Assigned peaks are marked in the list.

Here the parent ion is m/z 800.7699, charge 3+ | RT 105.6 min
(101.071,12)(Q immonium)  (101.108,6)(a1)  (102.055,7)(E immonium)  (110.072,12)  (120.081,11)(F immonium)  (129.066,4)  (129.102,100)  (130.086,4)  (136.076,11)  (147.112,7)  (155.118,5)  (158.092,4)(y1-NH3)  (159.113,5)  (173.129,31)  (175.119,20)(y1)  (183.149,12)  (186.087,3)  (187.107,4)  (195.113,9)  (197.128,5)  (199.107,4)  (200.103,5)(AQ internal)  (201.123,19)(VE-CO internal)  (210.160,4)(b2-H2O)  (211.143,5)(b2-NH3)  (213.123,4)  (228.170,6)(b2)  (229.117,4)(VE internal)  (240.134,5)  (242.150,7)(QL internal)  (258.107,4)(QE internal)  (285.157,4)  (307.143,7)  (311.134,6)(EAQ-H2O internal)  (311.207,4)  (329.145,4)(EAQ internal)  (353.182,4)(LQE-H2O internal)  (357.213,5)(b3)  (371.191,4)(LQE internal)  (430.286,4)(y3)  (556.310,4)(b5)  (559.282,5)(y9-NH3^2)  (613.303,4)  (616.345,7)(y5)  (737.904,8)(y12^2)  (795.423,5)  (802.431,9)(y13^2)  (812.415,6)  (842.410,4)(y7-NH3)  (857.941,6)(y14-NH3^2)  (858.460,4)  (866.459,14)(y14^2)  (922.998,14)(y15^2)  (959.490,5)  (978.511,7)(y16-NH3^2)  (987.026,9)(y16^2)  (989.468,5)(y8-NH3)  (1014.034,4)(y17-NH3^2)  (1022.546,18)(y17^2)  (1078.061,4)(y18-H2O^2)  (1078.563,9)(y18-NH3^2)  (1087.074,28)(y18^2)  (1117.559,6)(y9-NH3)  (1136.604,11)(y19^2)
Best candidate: KVEAQLQELQVKFNEGERVR
How sure: 99%
Chemical formula: C104H174N32O33 | Bond coverage: 11 of 19 | Protein: Myosin-9 (MYH9, P35579) | Neutral mass: 2399.288 Da | Residues whose order the peaks leave open: L9-E15, G16-E17, R18-V19

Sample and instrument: Sample origin: Homo sapiens. Recorded for this sample: material: peripheral blood mononuclear cells; treatment: untreated control; extract: cytoplasmic proteins; method: LC-MS/MS, Q Exactive. The digesting enzyme was trypsin. Method used for fragmentation: HCD.